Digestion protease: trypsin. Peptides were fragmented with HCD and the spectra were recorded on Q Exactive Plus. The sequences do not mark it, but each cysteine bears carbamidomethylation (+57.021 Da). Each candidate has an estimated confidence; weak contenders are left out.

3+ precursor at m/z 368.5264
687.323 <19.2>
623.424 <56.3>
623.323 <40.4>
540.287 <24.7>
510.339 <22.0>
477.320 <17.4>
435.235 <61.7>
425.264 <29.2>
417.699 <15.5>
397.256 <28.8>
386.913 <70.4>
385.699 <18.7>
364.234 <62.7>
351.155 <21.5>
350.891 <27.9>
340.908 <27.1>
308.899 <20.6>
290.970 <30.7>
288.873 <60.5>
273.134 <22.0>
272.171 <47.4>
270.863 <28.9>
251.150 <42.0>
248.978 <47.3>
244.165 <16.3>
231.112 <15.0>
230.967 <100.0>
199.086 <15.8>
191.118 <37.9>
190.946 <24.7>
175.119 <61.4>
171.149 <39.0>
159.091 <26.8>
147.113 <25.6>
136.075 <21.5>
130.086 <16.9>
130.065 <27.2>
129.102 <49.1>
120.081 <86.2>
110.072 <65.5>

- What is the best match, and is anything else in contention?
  {"VVAFM[Oxidation]DHIR": "very high"}

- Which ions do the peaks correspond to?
  175.119 y1
425.264 y3
540.287 y4
687.323 y5
417.699 y6++
623.323 y5-CH4SO
385.699 y6-CH4SO++
171.149 a2
110.072 imm H
120.081 imm F

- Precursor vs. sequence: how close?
  Error in ppm: -1.8 (calculated m/z 368.5271).